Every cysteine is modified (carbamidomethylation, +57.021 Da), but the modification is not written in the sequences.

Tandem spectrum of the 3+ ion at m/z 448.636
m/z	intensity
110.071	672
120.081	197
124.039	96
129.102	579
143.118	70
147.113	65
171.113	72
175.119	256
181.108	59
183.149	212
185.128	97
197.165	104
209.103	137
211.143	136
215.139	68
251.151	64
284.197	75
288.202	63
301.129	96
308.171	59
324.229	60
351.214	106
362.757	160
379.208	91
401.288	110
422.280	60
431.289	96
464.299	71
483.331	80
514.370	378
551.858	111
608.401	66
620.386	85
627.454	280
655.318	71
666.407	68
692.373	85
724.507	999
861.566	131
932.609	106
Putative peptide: KLAVAHPLLLLR, probability 0.99
Elemental formula: C64H114N18O13
Calculated mass: 1342.8813 Da
Share of listed intensity explained: 73%
Cleavages seen: 10 of 11
From protein: Integrator complex subunit 1 (INTS1, Q8N201)
Protein positions: 1868-1879
Species: Homo sapiens
Order not shown by the fragments: A3-V4
Marked peaks: 175.119 (y1+), 288.202 (y2+), 401.288 (y3+), 514.370 (y4+), 627.454 (y5+), 724.507 (y6+), 362.757 (y6++), 861.566 (y7+), 431.289 (y7++), 932.609 (y8+), 551.858 (y10++), 608.401 (y11++), 483.331 (b5+), 620.386 (b6+), 143.118 (int(AV-CO)), 171.113 (int(AV)), 181.108 (int(AH-CO)), 183.149 (int(PL-CO)), 185.128 (int(LA)), 209.103 (int(AH)), 211.143 (int(PL)), 284.197 (int(LAV)), 308.171 (int(VAH)), 324.229 (int(PLL)), 379.208 (int(AVAH)), 110.071 (imm(H))

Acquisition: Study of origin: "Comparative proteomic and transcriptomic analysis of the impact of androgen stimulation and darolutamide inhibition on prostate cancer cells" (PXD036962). Source species: Homo sapiens. Sample details: strain: VCaP; material: prostate cancer cell line. Digestion enzyme: trypsin. The fragmentation method was HCD, and the measurements were made on Q Exactive Plus.